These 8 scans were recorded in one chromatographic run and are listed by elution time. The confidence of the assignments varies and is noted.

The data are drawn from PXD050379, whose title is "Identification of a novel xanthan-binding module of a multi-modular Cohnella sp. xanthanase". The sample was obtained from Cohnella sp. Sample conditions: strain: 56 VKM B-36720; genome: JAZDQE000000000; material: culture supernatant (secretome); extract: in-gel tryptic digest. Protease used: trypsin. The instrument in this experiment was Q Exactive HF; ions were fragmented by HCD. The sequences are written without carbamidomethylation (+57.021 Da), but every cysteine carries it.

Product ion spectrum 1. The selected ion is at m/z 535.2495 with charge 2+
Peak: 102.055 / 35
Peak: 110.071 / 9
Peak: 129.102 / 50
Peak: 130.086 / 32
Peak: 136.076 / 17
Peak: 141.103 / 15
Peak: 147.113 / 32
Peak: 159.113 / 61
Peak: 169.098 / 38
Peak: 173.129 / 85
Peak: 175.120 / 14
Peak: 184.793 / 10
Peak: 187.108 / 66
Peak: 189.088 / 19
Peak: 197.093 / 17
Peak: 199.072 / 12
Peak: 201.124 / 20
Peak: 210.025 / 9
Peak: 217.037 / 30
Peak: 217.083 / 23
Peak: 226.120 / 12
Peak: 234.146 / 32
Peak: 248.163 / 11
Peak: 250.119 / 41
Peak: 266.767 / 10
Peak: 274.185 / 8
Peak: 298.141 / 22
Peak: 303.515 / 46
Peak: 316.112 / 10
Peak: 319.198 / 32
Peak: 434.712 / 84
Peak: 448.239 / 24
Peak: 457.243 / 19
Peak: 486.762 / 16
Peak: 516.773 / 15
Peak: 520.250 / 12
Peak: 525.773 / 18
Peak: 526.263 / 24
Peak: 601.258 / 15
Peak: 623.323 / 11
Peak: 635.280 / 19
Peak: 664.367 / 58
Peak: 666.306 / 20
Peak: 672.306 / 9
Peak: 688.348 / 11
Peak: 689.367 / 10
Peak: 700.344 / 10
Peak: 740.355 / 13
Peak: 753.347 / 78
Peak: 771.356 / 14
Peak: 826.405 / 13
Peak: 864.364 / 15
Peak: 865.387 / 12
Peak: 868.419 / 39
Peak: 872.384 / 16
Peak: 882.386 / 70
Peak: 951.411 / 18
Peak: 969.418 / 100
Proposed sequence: VSESSMETAK as its M+1 isotope
Conf.: very high, 99%
Molecular formula: C42H73N11O19S | Precursor neutral mass: 1068.484 Da (M+1 peak) | Order not shown by the fragments: S5-M6, T8-A9
Fragment annotation:
ion	m/z
y1	147.113
y3	319.198
y4	448.239
y6	666.306
y7	753.347
y8	882.386
y9	969.418
b2	187.108
y1-H2O	129.102
y1-NH3	130.086
y2-NH3	201.124
y8-H2O	864.364
y9-H2O	951.411
b2-H2O	169.098
b3-H2O	298.141
a2	159.113
imm(E)	102.055

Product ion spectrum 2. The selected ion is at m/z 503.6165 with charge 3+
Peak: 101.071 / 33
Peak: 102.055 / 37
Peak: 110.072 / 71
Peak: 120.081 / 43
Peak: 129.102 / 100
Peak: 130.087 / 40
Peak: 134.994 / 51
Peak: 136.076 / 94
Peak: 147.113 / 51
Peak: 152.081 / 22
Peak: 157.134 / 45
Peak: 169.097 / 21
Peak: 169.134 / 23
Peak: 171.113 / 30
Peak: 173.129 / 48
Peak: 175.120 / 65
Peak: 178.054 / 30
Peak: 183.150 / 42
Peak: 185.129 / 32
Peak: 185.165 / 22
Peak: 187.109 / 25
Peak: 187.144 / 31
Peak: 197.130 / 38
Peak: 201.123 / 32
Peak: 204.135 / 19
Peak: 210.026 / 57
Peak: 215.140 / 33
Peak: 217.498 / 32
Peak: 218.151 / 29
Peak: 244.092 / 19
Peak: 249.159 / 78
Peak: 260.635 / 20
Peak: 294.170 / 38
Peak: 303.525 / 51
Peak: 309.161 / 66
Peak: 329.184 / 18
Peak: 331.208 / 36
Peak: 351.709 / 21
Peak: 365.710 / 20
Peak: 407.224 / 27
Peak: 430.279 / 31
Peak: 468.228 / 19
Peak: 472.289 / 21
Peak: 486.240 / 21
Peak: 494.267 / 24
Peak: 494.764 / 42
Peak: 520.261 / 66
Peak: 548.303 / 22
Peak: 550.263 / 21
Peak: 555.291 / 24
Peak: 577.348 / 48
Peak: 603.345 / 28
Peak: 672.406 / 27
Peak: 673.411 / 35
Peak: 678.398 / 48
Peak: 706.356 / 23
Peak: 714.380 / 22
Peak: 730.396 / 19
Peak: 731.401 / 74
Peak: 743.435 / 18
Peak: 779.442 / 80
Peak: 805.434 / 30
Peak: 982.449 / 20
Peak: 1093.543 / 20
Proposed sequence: unknown
Precursor neutral mass: 1507.828 Da

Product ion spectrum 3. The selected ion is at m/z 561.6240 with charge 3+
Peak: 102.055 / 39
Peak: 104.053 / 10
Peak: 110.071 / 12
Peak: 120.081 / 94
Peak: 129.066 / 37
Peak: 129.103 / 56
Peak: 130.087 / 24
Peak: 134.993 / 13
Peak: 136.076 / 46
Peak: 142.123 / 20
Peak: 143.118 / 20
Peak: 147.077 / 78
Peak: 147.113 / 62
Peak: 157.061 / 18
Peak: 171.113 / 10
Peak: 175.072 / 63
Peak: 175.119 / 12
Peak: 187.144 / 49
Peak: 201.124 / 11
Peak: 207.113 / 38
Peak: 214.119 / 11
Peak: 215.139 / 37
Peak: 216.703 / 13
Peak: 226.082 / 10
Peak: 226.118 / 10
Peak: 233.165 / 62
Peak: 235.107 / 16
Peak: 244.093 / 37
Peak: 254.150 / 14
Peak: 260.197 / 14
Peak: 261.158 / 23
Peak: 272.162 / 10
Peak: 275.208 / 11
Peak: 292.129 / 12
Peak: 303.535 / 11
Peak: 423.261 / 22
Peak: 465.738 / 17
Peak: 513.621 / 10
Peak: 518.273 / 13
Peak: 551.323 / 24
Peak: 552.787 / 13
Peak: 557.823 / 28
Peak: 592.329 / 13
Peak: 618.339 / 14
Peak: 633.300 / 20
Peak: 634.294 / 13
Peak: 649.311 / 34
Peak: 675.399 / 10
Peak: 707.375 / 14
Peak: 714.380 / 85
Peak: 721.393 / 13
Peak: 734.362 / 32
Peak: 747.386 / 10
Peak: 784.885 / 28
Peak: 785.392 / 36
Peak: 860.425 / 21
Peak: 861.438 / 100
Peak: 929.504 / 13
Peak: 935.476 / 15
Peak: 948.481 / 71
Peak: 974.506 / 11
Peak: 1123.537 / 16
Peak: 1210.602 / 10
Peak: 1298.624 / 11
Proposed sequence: ITGLASGM[Oxidation]DIDSMVKK as its M+1 isotope
Conf.: very high, 98%
Molecular formula: C70H124N18O25S2 | Precursor neutral mass: 1681.850 Da (M+1 peak) | Order not shown by the fragments: A5-M8, D9-I10, D11-V14
Fragment annotation:
ion	m/z
y1	147.113
y2	275.208
y6	707.375
y8	935.476
y12++	649.311
y14++	734.362
y15++	784.885
b2	215.139
b3	272.162
y1-H2O	129.103
y1-NH3	130.087
b3-H2O	254.150
a2	187.144
imm(M)	104.053
y15++ 13C	785.392

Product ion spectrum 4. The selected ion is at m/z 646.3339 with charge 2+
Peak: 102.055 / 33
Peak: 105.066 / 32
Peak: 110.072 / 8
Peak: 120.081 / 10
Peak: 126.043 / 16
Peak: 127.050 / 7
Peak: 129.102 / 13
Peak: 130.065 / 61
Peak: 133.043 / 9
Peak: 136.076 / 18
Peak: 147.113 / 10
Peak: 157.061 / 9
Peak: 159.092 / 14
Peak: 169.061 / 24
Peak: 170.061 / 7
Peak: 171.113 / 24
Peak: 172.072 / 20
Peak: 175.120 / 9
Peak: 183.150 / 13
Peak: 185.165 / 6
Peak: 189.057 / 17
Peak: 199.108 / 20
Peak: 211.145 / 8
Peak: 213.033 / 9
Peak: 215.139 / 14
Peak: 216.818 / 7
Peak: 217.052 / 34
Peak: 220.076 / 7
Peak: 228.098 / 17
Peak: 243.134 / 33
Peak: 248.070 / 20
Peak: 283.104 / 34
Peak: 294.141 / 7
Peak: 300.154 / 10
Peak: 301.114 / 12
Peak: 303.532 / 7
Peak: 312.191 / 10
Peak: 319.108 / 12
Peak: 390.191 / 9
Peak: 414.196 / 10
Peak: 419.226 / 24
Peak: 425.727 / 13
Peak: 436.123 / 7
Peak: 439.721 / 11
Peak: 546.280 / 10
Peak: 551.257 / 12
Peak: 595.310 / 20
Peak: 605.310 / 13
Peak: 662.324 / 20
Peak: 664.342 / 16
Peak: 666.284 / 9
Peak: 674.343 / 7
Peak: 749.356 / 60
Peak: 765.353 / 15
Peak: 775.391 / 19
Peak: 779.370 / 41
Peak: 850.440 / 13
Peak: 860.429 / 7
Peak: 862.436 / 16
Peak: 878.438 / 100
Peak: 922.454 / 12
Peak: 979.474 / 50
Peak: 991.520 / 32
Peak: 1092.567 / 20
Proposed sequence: TPLGFTQGWGAR as its M+1 isotope
Conf.: very high, 99%
Molecular formula: C59H87N17O16 | Precursor neutral mass: 1290.653 Da (M+1 peak) | Order not shown by the fragments: G8-A11
Fragment annotation:
ion	m/z
y1	175.120
y5	546.280
y6	674.343
y7	775.391
y8	922.454
y9	979.474
y10	1092.567
y11++	595.310
b2	199.108
b3	312.191
a2	171.113
imm(F)	120.081
imm(W)	159.092

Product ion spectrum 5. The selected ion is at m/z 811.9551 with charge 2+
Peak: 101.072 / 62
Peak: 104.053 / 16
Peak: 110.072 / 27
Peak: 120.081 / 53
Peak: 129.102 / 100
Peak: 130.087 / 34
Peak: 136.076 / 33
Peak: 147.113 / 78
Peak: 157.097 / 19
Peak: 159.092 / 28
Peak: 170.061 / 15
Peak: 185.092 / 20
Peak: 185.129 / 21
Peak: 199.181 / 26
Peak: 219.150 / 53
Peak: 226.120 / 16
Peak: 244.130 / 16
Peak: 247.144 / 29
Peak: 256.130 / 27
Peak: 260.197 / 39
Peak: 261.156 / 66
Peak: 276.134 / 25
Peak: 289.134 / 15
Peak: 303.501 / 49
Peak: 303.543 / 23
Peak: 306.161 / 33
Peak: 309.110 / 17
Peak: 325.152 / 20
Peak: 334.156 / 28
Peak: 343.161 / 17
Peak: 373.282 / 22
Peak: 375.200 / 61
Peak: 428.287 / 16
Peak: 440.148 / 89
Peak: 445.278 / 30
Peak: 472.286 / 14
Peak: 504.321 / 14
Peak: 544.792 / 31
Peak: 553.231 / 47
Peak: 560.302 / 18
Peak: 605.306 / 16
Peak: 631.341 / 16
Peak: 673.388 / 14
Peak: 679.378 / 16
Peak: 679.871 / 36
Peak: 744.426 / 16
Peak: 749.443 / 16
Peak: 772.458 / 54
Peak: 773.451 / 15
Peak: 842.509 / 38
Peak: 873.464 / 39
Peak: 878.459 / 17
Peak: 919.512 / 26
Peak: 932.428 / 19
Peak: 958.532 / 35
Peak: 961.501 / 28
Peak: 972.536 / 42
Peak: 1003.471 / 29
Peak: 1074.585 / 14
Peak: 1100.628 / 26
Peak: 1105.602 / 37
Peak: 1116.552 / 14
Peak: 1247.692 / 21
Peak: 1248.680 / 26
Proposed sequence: VFQFKVEIADALNK as its M+1 isotope
Conf.: very high, 99%
Molecular formula: C76H120N18O21 | Precursor neutral mass: 1621.896 Da (M+1 peak) | Order not shown by the fragments: V1-F2
Fragment annotation:
ion	m/z
y1	147.113
y2	261.156
y4	445.278
y5	560.302
y6	631.341
y7	744.426
y8	873.464
y9	972.536
y10	1100.628
y11	1247.692
b2	247.144
b3	375.200
b6	749.443
b11	1248.680
y1-H2O	129.102
y1-NH3	130.087
y2-NH3	244.130
y12-H2O++	679.378
y12-NH3++	679.871
a2	219.150
imm(Q)	101.072
imm(F)	120.081

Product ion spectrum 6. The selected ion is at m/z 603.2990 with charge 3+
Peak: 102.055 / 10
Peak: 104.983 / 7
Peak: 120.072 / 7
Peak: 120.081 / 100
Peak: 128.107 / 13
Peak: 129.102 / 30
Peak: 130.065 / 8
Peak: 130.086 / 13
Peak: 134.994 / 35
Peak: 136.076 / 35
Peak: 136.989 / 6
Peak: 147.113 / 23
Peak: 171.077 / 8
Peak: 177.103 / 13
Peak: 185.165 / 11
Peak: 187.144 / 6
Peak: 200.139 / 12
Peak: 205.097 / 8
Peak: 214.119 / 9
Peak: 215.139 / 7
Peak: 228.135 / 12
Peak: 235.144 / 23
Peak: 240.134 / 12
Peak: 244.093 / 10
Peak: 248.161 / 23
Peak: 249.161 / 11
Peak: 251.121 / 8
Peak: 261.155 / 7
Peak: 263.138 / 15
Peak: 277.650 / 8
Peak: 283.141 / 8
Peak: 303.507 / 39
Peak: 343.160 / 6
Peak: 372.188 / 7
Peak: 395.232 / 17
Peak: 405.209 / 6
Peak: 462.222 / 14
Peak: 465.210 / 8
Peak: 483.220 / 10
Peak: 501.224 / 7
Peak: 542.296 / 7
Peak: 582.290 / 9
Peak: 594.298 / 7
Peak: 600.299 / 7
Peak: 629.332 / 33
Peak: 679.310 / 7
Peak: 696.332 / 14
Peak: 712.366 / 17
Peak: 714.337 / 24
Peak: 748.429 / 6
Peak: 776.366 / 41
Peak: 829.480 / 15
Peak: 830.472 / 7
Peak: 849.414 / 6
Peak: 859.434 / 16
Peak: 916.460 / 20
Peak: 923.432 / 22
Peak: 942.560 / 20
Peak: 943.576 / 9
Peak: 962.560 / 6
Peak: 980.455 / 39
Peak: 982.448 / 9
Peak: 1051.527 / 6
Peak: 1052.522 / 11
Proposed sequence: EKNEVNLGFM[Oxidation]SFFTK as its M+1 isotope
Conf.: very high, 99%
Molecular formula: C82H123N19O25S | Precursor neutral mass: 1806.875 Da (M+1 peak) | Order not shown by the fragments: E1-N3
Fragment annotation:
ion	m/z
y1	147.113
y2	248.161
y3	395.232
y4	542.296
y5	629.332
y6	776.366
y7	923.432
y7++	462.222
y8	980.455
b3	372.188
b4	501.224
b4++	251.121
b5	600.299
b6	714.337
y1-H2O	129.102
y1-NH3	130.086
y4-NH3++	263.138
y6-CH4SO	712.366
y7-CH4SO	859.434
y8-CH4SO	916.460
b2-H2O	240.134
b4-H2O	483.220
b5-H2O	582.290
b6-H2O	696.332
b7-H2O++	405.209
a1	102.055
int GF-CO	177.103
int NL-CO	200.139
int GF	205.097
int VN	214.119
int NL	228.135
int NE	244.093
int NEV	343.160
imm(F)	120.081

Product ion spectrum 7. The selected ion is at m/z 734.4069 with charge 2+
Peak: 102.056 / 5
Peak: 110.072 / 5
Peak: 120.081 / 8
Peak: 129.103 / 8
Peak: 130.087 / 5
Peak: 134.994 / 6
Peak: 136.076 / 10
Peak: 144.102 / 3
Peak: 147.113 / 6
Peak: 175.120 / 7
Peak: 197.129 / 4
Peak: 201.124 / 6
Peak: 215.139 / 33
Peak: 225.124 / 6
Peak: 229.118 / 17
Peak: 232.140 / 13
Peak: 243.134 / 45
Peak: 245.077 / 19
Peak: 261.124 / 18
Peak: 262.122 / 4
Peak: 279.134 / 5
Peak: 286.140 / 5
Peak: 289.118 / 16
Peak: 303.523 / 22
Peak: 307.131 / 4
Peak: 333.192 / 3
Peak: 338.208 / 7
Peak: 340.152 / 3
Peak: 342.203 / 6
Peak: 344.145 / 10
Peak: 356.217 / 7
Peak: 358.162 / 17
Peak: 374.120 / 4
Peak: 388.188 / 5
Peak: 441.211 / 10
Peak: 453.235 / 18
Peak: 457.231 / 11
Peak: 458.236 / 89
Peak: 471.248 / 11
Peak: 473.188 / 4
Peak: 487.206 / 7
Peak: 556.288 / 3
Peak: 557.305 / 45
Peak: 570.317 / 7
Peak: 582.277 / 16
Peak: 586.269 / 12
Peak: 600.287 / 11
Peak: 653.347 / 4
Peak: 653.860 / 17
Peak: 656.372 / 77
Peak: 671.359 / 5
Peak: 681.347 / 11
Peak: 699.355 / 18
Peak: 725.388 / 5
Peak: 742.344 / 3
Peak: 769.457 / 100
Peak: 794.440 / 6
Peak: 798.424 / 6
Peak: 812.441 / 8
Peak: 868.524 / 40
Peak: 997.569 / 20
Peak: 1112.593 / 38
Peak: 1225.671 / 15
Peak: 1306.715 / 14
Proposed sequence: not identified
Precursor neutral mass: 1466.799 Da

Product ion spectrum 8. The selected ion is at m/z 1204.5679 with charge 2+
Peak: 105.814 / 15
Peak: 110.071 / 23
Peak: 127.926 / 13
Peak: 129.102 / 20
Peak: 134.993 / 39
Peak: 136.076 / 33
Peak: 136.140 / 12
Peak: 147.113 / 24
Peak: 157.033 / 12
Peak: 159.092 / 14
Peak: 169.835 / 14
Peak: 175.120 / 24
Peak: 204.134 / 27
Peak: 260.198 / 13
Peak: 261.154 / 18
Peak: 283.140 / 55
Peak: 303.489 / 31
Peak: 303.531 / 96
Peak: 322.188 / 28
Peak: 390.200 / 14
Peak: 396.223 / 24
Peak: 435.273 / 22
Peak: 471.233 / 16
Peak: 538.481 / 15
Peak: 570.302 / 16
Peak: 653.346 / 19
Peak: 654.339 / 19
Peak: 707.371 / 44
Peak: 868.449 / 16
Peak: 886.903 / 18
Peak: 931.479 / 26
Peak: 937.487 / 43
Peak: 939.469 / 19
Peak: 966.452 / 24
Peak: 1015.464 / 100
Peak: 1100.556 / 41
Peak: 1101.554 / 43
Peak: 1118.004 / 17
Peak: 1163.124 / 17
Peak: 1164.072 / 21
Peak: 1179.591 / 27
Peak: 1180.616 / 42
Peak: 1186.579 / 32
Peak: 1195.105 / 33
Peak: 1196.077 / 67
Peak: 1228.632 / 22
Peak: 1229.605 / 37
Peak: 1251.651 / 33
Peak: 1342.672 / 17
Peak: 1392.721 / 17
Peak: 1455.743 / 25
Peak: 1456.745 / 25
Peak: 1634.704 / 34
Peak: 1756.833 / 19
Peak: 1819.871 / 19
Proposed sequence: AASEEYDWNLQYGNIAM[Oxidation]IFR as its M+1 isotope
Conf.: high, 85%
Molecular formula: C108H155N27O34S | Precursor neutral mass: 2407.121 Da (M+1 peak) | Order not shown by the fragments: A1-Y6, D7-W8, N9-L10, G13-I15, A16-M17
Fragment annotation:
ion	m/z
y1	175.120
y2	322.188
y3	435.273
y5	653.346
y8	937.487
y9	1100.556
y10	1228.632
y12	1455.743
y14	1756.833
imm(Y)	136.076
imm(W)	159.092
y9 13C	1101.554
y12 13C	1456.745